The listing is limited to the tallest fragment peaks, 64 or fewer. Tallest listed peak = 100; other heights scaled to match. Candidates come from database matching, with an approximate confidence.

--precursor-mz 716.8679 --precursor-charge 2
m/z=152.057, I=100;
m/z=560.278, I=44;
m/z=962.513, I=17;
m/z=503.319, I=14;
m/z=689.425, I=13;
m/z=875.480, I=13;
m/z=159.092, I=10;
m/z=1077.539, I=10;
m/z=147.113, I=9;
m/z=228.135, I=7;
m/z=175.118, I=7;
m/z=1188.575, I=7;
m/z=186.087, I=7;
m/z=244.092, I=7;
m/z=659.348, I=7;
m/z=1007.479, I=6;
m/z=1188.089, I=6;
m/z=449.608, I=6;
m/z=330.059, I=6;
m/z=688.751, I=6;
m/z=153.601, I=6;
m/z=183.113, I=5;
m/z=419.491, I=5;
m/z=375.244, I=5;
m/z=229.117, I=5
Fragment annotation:
- y1, 147.113
- b2, 228.135
- y5, 503.319
- y7, 689.425
- y9, 875.480
- y10, 962.513
- y11, 1077.539
- y12-NH3, 1188.575
Plausible peptides:
1. LNQDSN[+0.9840]ASVGSLVK | good
PTMs: deamidation on N6 | Chemical formula: C59H101N17O24 | Calculated monoisotopic mass: 1431.7205 Da | Mass error: +0.5 ppm | Share of listed intensity explained: 27% | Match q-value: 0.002 | Residues the ladder does not order: L1-N2, N6-A7, S8-V9, G10-V13

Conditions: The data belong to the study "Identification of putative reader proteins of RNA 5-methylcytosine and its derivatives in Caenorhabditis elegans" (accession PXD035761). Derived from Caenorhabditis elegans. Proteolysis was carried out with trypsin. The instrument used was Q Exactive. Note that fragments of known charge are reported as if singly charged.